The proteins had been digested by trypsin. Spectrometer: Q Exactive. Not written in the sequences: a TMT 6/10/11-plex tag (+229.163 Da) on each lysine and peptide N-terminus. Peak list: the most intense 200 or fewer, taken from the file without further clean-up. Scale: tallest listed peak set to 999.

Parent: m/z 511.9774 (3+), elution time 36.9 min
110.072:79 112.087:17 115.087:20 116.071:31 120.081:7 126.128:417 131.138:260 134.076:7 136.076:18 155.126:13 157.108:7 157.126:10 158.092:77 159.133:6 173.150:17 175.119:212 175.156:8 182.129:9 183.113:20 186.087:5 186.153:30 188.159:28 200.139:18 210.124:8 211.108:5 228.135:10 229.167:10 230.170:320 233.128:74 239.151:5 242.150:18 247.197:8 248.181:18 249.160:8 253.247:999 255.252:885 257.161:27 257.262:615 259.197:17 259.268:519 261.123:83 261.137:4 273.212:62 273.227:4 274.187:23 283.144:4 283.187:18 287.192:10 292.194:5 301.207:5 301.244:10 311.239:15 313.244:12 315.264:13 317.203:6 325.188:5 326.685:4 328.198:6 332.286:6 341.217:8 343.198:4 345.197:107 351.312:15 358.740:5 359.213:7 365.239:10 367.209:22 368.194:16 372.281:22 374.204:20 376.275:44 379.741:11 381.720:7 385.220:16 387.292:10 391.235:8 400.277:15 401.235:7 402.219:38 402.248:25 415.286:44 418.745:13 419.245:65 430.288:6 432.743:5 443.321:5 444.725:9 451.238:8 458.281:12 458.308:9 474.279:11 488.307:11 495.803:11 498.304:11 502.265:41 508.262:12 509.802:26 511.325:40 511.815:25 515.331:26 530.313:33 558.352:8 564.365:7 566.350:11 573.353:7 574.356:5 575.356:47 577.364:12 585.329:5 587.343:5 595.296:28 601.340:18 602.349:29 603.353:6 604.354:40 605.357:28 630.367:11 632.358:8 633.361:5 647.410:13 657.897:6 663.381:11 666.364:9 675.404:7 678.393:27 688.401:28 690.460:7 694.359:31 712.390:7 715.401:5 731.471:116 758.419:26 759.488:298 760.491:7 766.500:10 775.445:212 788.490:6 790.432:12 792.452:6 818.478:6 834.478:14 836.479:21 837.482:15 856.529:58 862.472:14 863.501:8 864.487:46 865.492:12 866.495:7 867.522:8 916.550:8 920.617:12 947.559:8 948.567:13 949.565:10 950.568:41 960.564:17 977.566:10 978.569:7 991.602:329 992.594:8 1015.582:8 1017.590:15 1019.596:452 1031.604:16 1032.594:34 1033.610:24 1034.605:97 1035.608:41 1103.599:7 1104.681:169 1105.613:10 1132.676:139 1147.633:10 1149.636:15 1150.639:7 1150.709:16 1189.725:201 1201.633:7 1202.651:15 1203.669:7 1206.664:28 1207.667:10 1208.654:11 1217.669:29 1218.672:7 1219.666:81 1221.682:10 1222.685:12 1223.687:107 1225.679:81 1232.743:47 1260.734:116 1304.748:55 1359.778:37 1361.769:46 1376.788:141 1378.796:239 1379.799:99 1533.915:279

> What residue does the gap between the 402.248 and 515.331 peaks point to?
The interval measures 113.083 and matches leucine or isoleucine (L/I), residue mass 113.084.

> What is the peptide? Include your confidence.
DGKPYIQVR
Reliability: 99%

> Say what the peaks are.
175.12 → y1
274.19 → y2
402.25 → y3
515.33 → y4
678.39 → y5
775.45 → y6
1189.73 → y8
345.20 → b1
402.22 → b2
856.53 → b4
1019.60 → b5
1132.68 → b6
1260.73 → b7
157.11 → y1-H2O
158.09 → y1-NH3
257.16 → y2-NH3
385.22 → y3-NH3
498.30 → y4-NH3
758.42 → y6-NH3
317.20 → a1
991.60 → a5
1104.68 → a6
1232.74 → a7
1533.92 → parent
341.22 → int. IQV
374.20 → int. PYI
502.27 → int. PYIQ
675.40 → int. GKPY
112.09 → imm(R-NH3)
136.08 → imm(Y)
230.17 → whole tag
126.13 → reporter
131.14 → reporter

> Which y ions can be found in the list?
y1, y2, y3, y4, y5, y6 and y8.

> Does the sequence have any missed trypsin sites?
No, none.

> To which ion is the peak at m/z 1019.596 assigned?
The ion b5 gives the peak at m/z 1019.596; it corresponds to the first 5 residues (DGKPY), charge 1+.

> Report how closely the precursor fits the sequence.
The m/z calculates to 511.9766, so the error is +1.5 ppm.